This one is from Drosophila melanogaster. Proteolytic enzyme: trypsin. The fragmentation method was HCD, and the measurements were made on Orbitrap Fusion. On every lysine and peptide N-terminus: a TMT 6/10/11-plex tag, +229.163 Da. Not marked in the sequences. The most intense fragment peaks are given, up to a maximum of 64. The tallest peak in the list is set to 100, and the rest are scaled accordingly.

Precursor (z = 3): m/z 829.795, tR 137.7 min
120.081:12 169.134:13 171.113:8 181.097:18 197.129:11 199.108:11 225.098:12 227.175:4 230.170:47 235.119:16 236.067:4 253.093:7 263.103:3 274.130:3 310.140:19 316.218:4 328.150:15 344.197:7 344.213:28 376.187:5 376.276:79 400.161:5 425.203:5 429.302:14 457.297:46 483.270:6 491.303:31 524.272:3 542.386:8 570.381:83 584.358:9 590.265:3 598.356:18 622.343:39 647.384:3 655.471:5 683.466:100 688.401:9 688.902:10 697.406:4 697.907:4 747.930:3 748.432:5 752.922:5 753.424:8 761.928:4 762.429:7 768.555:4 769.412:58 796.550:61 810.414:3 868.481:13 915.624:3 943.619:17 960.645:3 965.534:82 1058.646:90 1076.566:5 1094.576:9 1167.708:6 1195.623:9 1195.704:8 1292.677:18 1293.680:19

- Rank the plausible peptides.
  NLLLLFDHPTEPVFMDK (99%)

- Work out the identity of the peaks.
    376.276 y1
  491.303 y2
  622.343 y3
  769.412 y4
  868.481 y5
  965.534 y6
  483.270 y6(2+)
  1094.576 y7
  1195.623 y8
  1292.677 y9
  344.213 b1
  457.297 b2
  570.381 b3
  683.466 b4
  796.550 b5
  943.619 b6
  1058.646 b7
  1195.704 b8
  598.356 b8(2+)
  697.406 b10(2+)
  761.928 b11(2+)
  1076.566 y7-H2O
  688.401 b10-H2O(2+)
  752.922 b11-H2O(2+)
  316.218 a1
  429.302 a2
  542.386 a3
  655.471 a4
  768.555 a5
  915.624 a6
  1167.708 a8
  169.134 int PV-CO
  171.113 int PT-CO
  181.097 int PT-H2O
  197.129 int PV
  199.108 int PT
  225.098 int DH-CO
  227.175 int LL
  235.119 int HP
  253.093 int DH
  263.103 int FD
  310.140 int PTE-H2O
  328.150 int PTE
  344.197 int PVF
  376.187 int LFD
  400.161 int FDH
  425.203 int PTEP
  524.272 int PTEPV
  590.265 int PVFMD
  120.081 immonium F
  230.170 tag ion
  688.902 b10-H2O(2+) isotope
  697.907 b10(2+) isotope
  753.424 b11-H2O(2+) isotope
  762.429 b11(2+) isotope
  1293.680 y9 isotope

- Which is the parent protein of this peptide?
  Phenoloxidase 3 (PPO3, Q9W1V6), residues 6 to 22 (not unique: other genes encoding it, 2).

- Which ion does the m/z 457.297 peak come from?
  m/z 457.297 corresponds to b2, i.e. the first 2 residues (NL), charge 1+.

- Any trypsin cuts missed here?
  No site was missed.

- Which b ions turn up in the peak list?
  b1, b2, b3, b4, b5, b6, b7, b8, b10 and b11.